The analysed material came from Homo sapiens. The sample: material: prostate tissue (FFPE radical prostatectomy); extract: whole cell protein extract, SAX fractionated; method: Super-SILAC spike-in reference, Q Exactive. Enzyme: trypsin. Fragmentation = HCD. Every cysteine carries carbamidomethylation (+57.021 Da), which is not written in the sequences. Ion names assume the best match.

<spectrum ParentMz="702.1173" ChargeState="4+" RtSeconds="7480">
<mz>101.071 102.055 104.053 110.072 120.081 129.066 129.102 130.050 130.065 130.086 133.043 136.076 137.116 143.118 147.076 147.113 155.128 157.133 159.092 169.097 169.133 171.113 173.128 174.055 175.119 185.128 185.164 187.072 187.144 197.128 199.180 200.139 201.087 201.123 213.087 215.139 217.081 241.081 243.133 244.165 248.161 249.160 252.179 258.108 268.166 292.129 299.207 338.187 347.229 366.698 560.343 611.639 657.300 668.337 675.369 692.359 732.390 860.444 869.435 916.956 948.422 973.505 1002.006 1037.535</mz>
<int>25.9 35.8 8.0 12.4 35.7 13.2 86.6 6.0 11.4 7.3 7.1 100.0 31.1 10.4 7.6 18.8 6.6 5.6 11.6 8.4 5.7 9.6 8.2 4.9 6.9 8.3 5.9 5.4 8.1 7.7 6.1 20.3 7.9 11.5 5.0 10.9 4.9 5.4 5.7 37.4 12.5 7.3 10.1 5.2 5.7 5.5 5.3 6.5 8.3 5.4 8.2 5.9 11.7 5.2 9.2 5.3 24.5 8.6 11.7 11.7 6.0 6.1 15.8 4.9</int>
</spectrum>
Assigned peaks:
147.113 y1
248.161 y2
347.229 y3
560.343 y6
675.369 y7
338.187 y7^2
732.390 y8
366.698 y8^2
860.444 y10
869.435 y25^3
200.139 b2
299.207 b3
916.956 b16^2
611.639 b16^3
973.505 b17^2
1002.006 b18^2
668.337 b18^3
1037.535 b19^2
129.102 y1-18
130.086 y1-17
215.139 y4-17^2
102.055 E immonium
120.081 F immonium
Possible peptides:
  AKVGELKDDDFERISELGAGN[Deamidated]GGVVTK (90%)
Modified residues: deamidation on N21; Elemental formula: C120H197N33O44; Calculated monoisotopic mass: 2804.4192 Da; Intensity explained: 43%; Bonds covered: 11 of 26; Protein match: Dual specificity mitogen-activated protein kinase kinase 2 (MAP2K2, P36507); Residues: 62-88; Protein's organism: Homo sapiens; Neutral mass: 2804.440 Da